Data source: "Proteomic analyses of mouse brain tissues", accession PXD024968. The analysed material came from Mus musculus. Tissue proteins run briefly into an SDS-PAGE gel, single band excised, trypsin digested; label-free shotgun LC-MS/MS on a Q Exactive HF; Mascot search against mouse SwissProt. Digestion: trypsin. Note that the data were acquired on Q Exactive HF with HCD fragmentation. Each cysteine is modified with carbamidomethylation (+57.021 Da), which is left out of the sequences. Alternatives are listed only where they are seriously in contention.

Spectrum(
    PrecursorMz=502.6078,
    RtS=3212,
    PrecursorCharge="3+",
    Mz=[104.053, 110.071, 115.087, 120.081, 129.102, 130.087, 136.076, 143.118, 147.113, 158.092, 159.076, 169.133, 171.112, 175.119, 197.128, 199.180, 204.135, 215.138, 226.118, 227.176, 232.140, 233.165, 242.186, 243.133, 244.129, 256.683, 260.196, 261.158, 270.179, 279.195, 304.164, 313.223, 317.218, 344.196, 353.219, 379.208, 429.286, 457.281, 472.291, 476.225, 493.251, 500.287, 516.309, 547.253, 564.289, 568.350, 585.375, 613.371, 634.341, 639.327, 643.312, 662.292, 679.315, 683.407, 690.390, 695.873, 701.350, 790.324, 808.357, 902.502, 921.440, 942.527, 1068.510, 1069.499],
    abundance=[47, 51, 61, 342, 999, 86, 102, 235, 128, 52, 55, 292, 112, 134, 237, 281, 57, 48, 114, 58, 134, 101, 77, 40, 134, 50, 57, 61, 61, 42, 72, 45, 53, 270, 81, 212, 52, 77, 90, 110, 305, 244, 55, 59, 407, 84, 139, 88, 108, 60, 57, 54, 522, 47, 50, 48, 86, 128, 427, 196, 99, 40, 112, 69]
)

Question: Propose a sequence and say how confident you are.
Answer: IKPVFIEDANFGR, 98%

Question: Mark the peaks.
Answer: 175.119 (y1) | 232.140 (y2) | 379.208 (y3) | 493.251 (y4) | 564.289 (y5) | 679.315 (y6) | 808.357 (y7) | 921.440 (y8) | 1068.510 (y9) | 242.186 (b2) | 585.375 (b5) | 942.527 (b8) | 158.092 (y1-NH3) | 476.225 (y4-NH3) | 662.292 (y6-NH3) | 568.350 (b5-NH3) | 344.196 (int. PVF) | 457.281 (int. PVFI) | 472.291 (int. KPVF) | 701.350 (int. PVFIED) | 120.081 (immonium F)

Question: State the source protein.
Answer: Voltage-dependent calcium channel subunit alpha-2/delta-1 (Cacna2d1, O08532), residues 145 to 157.

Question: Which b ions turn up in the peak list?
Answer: b2, b5 and b8.

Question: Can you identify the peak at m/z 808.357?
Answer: Peak m/z 808.357 -> y7: the last 7 residues (EDANFGR), charge 1+.

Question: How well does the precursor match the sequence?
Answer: Calculated m/z 502.6085 implies an error of -1.5 ppm.